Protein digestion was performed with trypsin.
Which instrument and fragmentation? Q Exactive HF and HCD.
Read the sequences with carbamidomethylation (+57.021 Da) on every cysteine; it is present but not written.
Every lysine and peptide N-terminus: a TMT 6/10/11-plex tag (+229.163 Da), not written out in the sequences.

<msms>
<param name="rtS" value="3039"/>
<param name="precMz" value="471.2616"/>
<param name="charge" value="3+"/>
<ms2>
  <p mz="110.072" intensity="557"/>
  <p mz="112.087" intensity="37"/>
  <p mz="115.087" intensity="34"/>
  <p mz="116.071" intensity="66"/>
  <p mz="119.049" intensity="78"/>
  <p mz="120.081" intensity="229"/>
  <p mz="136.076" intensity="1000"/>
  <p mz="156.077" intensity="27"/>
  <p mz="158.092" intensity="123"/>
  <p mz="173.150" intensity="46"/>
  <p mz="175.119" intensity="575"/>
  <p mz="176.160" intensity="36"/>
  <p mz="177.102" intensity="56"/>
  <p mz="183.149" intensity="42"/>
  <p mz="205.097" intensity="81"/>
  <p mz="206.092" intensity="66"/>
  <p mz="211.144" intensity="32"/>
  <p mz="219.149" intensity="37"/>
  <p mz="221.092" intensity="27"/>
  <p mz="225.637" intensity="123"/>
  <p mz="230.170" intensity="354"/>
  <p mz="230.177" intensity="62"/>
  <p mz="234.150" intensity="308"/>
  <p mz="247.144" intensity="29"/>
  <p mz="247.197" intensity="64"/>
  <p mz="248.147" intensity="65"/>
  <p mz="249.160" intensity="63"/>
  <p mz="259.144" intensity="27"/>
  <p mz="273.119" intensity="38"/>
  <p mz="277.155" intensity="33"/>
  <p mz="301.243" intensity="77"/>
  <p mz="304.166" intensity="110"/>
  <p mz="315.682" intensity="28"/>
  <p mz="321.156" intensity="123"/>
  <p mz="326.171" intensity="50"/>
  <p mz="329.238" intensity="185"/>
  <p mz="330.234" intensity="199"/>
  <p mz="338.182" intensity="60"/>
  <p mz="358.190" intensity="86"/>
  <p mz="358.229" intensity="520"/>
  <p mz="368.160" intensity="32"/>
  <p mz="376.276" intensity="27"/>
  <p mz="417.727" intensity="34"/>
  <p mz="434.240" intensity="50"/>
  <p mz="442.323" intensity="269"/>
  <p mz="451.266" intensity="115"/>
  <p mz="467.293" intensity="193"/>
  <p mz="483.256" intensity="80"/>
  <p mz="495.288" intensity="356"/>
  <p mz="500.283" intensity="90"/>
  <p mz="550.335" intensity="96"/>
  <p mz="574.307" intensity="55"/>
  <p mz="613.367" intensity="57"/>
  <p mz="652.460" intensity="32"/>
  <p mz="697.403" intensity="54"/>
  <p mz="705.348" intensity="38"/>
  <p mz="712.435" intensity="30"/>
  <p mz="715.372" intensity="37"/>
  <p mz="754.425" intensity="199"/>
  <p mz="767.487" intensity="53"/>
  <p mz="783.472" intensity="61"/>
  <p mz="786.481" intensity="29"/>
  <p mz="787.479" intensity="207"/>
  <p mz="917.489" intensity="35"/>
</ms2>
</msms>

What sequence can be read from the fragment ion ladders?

Precursor record: m/z 471.2616 | charge 3+ | neutral mass 1410.763 Da.

For the y series, read from the C-terminus and start from water plus a proton (19.018):
y1 175.119: +156.101 = R
y2 338.182: +163.063 = Y
y3 451.266: +113.084 = L/I
y4 550.335: +99.069 = V
y5 697.403: +147.068 = F
y6 754.425: +57.022 = G
y7 917.489: +163.064 = Y
Subtract the last y ion from the whole peptide (MH+): 494.28 = possibly H + Q, after taking off the terminal +229.16

Here is the b series, read from the N-terminus and starting from a proton (1.007):
b1 358.229: +357.222 = Q with the terminal +229.16
b2 495.288: +137.059 = H
b4 715.372: +220.084 = possibly G + Y

Matched to QHYGFVLYR, 1410.761 Da calc. The masses do not tell L from I, so that choice is not read from the ladders.

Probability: 99%
Ion assignments:
y(1) 175.119
y(2) 338.182
y(3) 451.266
y(4) 550.335
y(5) 697.403
y(6) 754.425
y(7) 917.489
b(1) 358.229
b(2) 495.288
b(2)^2+ 248.147
b(4) 715.372
b(4)^2+ 358.190
y(1)-NH3 158.092
y(2)-NH3 321.156
y(3)-NH3 434.240
a(1) 330.234
a(2) 467.293
internal GF-CO 177.102
internal GF 205.097
internal FV-CO 219.149
internal YG 221.092
internal FV 247.144
internal LY-CO 249.160
internal LY 277.155
internal GFV 304.166
internal YGF 368.160
imm H 110.072
imm R-NH3 112.087
imm F 120.081
imm Y 136.076
tag ion 230.170